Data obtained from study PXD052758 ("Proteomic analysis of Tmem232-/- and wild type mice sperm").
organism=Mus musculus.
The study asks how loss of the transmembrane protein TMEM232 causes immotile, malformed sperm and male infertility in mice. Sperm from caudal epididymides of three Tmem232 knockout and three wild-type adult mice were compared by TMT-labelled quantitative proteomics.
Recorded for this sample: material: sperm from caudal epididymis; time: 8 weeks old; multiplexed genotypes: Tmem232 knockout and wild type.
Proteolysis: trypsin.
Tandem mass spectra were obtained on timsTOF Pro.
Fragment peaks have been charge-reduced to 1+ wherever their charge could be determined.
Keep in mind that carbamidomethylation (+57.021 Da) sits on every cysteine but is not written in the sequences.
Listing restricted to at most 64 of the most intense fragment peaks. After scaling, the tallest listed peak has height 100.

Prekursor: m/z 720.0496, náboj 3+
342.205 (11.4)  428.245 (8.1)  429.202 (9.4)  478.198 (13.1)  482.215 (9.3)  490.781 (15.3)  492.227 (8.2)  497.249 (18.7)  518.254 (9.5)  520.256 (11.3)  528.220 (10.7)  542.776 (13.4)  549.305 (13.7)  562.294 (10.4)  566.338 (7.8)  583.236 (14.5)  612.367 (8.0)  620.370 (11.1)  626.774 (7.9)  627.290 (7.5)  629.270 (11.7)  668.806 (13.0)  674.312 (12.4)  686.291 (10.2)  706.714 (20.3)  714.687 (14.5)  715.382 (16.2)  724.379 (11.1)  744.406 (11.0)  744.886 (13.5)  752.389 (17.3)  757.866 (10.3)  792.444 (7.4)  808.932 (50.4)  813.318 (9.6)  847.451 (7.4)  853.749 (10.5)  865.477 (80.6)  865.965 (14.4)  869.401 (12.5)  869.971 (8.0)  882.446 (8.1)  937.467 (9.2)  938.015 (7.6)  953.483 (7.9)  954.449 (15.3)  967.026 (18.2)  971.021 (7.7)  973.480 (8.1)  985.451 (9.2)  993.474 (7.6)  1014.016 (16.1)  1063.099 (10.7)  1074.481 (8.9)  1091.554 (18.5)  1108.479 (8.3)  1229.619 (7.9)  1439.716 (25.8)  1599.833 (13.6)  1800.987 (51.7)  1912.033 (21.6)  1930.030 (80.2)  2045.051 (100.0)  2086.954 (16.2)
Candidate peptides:
#1 IDEALINSHVLATSEIFASK (90%)
Theoretical neutral mass: 2157.1317 Da
Mass error: -2.2 ppm
Share of listed intensity explained: 46%
Bonds covered: 9 of 19
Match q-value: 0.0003
Protein match: E3 ubiquitin-protein ligase MYCBP2 (Mycbp2, Q7TPH6)
Location: 1065-1084
Taxon: Mus musculus
Order not shown by the fragments: N7-H9, V10-L11, T13-K20
Fragment assignments:
* 2045.051 = y19
* 865.477 = y16^2
* 1930.030 = y18
* 1800.987 = y17
* 808.932 = y15^2
* 1912.033 = y18-18
* 497.249 = b9^2
* 752.389 = y14^2
* 1014.016 = y19-18^2
* 1599.833 = y15-17
* 724.379 = b14-17^2
* 429.202 = b4
* 882.446 = y8
* 953.483 = y9